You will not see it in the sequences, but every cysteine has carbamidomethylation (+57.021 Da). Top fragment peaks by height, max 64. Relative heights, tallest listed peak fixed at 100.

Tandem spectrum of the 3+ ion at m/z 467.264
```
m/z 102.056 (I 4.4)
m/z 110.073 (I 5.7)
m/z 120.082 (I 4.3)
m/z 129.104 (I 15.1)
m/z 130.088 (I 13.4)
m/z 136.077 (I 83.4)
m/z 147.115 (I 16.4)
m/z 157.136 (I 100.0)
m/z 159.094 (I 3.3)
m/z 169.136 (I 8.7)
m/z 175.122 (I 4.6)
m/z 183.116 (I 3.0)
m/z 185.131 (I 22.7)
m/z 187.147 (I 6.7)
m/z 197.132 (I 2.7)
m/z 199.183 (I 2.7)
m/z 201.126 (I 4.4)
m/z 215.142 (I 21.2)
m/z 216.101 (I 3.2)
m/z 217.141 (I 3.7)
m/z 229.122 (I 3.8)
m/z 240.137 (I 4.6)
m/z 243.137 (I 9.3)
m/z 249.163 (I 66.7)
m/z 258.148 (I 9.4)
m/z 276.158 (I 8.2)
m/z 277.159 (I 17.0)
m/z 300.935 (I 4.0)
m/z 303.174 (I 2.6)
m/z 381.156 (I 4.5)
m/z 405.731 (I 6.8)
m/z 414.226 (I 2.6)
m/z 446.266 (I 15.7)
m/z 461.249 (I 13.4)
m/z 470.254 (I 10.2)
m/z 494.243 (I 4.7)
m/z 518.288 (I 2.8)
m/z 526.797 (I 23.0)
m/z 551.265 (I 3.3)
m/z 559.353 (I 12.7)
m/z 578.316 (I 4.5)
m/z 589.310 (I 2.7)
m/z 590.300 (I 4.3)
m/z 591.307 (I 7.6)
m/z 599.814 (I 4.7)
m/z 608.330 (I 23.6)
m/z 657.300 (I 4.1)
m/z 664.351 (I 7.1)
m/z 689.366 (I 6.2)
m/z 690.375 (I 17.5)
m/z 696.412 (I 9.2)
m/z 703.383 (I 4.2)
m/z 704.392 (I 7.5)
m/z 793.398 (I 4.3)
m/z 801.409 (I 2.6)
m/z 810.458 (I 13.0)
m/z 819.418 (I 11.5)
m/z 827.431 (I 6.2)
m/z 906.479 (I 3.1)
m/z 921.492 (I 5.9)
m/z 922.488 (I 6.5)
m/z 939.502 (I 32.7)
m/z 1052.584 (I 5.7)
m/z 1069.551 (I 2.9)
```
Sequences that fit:
  ALYIENHLGIEK (high)
Calculated monoisotopic mass: 1398.7507 Da
Bonds covered: 9 of 11
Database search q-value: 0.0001
Observed mass: 1398.770 Da
Assigned peaks:
ion	m/z
a2	157.136
imm Y	136.077
int(LY-CO)	249.163
y8	939.502
y10++	608.330
y9++	526.797
b2	185.131
int(IE-CO)	215.142
int(LY)	277.159
y1	147.115
y4	446.266
y1-H2O	129.104
y8-H2O++	461.249
y1-NH3	130.088
y7	810.458
y5	559.353
y8++	470.254
y2-H2O	258.148
int(IE)	243.137
y6	696.412
y2	276.158
y7++	405.731
y8-H2O iso1	922.488
y8-H2O	921.492
imm H	110.073
y9	1052.584
int(IENH)	494.243
y10-NH3++	599.814
int(ENH)	381.156
imm E	102.056
y9-NH3++	518.288

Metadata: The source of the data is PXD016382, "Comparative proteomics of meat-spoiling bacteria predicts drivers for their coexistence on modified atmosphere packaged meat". Experimental condition: material: bacterial cells; medium: meat simulation medium; time: exponential growth phase. Protease for the digest: trypsin. Instrument used: Q Exactive HF-X. Fragmentation used: HCD.